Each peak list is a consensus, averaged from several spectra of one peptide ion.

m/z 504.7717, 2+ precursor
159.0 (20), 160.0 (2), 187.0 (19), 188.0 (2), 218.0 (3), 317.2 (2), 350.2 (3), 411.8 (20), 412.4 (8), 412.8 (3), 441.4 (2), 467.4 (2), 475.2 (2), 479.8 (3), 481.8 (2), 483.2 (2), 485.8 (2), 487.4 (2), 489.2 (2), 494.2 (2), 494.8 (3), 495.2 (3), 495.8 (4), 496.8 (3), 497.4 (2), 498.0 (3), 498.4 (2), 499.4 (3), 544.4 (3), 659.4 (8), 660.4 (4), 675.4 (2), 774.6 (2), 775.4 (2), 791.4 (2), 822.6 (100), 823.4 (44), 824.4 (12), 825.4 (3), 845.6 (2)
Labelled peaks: 317.2 -> y3 +VAK | 544.4 -> y5 +NL | 659.4 -> y6 +D | 822.6 -> y7 +Y | 411.8 -> y7^2+ | 187.0 -> b2 +SV | 350.2 -> b3 +Y | 791.4 -> b7 | 675.4 -> b6-NH3 | 159.0 -> a2 | 495.8 -> precursor-H2O^2+ | 660.4 -> y6 iso1 | 823.4 -> y7 iso1
What it could be:
1. SVYDNLVAK - confident
Monoisotopic mass: 1007.5288 Da
Explained intensity: 74%
Order taken from the database: S1-V2, N5-L6, A8-K9

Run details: Sample from Danio rerio. Fragmentation was carried out by CID. Fragment masses are of low resolution, good to about 0.5 m/z.